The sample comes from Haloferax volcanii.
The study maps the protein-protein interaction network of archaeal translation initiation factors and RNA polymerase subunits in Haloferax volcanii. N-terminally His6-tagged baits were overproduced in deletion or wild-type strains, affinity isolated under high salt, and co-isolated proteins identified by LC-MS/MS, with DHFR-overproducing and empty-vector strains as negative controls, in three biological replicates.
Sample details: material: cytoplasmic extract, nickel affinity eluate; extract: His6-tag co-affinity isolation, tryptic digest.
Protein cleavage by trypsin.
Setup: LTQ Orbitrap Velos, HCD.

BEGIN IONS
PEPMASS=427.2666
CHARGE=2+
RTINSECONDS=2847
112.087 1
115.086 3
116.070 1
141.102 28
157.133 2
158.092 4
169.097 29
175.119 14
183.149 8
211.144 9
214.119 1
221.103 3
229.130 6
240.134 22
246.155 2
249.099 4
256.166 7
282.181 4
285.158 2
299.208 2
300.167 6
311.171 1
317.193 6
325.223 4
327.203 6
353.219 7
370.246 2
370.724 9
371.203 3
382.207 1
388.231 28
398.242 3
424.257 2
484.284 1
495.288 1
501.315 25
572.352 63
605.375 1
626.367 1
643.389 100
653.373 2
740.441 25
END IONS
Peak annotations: 175.119 y1 | 246.155 y2 | 317.193 y3 | 388.231 y4 | 501.315 y5 | 572.352 y6 | 643.389 y7 | 740.441 y8 | 370.724 y8^2 | 211.144 b2 | 282.181 b3 | 353.219 b4 | 158.092 y1-NH3 | 229.130 y2-NH3 | 300.167 y3-NH3 | 371.203 y4-NH3 | 484.284 y5-NH3 | 626.367 y7-NH3 | 183.149 a2 | 325.223 a4 | 141.102 int. PA-CO | 169.097 int. PA | 214.119 int. AAA | 240.134 int. PAA | 256.166 int. AAL | 327.203 int. AALA | 424.257 int. PAALA | 112.087 Imm-R-NH3
Candidate: LPAALAAAR, confident
Precursor error: +0.6 ppm | Matched intensity: 94% | Backbone bonds with an ion: 8 of 8 | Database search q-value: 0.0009 | Neutral mass: 852.519 Da | Order taken from the database: none